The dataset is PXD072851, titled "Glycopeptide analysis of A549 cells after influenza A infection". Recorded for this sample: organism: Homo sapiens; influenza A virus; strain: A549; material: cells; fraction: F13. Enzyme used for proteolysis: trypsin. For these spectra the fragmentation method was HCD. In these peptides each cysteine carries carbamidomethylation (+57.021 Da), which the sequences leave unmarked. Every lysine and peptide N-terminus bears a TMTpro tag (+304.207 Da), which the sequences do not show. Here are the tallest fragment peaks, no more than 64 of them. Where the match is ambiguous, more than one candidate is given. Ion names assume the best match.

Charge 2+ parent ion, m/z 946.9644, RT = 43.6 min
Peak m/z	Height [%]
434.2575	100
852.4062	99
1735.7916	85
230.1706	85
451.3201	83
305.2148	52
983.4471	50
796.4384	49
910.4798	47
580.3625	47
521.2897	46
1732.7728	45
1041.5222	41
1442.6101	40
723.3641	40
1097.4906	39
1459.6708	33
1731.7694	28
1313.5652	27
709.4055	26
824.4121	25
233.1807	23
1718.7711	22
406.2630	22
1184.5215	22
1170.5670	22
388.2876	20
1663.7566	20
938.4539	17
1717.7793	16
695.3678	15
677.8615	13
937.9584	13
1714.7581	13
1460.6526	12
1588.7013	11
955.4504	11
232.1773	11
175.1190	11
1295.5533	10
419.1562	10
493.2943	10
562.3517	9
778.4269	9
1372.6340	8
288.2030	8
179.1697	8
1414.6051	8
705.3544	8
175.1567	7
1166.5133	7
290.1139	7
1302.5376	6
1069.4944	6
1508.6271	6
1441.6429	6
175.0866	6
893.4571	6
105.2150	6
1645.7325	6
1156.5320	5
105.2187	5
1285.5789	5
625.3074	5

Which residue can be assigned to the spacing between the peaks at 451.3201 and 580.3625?
Measured gap 129.0424 versus residue mass 129.0426: a match to glutamate (E).

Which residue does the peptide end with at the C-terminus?
K, lysine.

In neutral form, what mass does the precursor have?
1891.914 Da, calculated as (m/z − 1.00728) × 2.

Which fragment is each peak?
290.1139 [int(SW[Oxidation])], 305.2148 [whole tag], 406.2630 [a1], 419.1562 [int(SW[Oxidation]E)], 434.2575 [b1], 451.3201 [y1], 493.2943 [a2], 521.2897 [b2], 562.3517 [y2-H2O], 580.3625 [y2], 695.3678 [a3], 705.3544 [b3-H2O], 709.4055 [y3], 723.3641 [b3], 778.4269 [y4-H2O], 796.4384 [y4], 824.4121 [a4], 852.4062 [b4], 893.4571 [y5-NH3], 910.4798 [y5], 937.9584 [parent-H2O^2], 938.4539 [parent-NH3^2], 955.4504 [a5], 983.4471 [b5], 1041.5222 [y6], 1069.4944 [a6], 1097.4906 [b6], 1156.5320 [a7], 1166.5133 [b7-H2O], 1170.5670 [y7], 1184.5215 [b7], 1285.5789 [a8], 1295.5533 [b8-H2O], 1313.5652 [b8], 1372.6340 [y8], 1414.6051 [a9], 1442.6101 [b9], 1459.6708 [y9]

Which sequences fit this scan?
ESW[Oxidation]EMNSEEK [almost certain, 99%]

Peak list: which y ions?
y1, y2, y3, y4, y5, y6, y7, y8 and y9.

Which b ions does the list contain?
b1, b2, b3, b4, b5, b6, b7, b8 and b9.

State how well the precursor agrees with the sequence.
theoretical_mz=946.9632; error=+1.2 ppm.